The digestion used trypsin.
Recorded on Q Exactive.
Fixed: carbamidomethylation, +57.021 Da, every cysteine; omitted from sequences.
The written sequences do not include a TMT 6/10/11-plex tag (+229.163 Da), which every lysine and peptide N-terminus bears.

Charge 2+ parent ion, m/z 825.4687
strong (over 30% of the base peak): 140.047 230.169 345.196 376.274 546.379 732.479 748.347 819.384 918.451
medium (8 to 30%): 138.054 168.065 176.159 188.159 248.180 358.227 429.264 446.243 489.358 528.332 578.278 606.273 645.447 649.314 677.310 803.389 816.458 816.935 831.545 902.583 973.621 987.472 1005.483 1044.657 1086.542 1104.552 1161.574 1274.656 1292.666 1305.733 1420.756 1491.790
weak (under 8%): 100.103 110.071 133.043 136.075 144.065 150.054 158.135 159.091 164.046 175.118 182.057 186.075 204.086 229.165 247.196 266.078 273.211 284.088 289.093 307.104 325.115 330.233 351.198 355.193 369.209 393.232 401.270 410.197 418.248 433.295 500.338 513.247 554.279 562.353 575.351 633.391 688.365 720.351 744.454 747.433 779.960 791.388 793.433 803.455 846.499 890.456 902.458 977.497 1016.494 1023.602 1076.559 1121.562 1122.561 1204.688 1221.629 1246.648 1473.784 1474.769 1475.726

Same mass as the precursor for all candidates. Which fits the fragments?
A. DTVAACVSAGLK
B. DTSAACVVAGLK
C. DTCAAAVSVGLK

It is C, DTCAAAVSVGLK. The matched b and y ions number 10 for A, 10 for B and 22 for C.

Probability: 0.99
Peaks accounted for: 133.04 -> imm(C(cam)); 230.17 -> tag ion; 345.20 -> b_1; 376.27 -> y_1; 418.25 -> a_2; 446.24 -> b_2; 489.36 -> y_2; 546.38 -> y_3; 578.28 -> a_3; 606.27 -> b_3; 645.45 -> y_4; 649.31 -> a_4; 677.31 -> b_4; 720.35 -> a_5; 732.48 -> y_5; 748.35 -> b_5; 791.39 -> a_6; 816.46 -> parent-H2O++; 819.38 -> b_6; 831.55 -> y_6; 890.46 -> a_7; 902.58 -> y_7; 918.45 -> b_7; 973.62 -> y_8; 987.47 -> b_8-H2O; 1005.48 -> b_8; 1044.66 -> y_9; 1076.56 -> a_9; 1086.54 -> b_9-H2O; 1104.55 -> b_9; 1161.57 -> b_10; 1204.69 -> y_10; 1274.66 -> b_11; 1305.73 -> y_11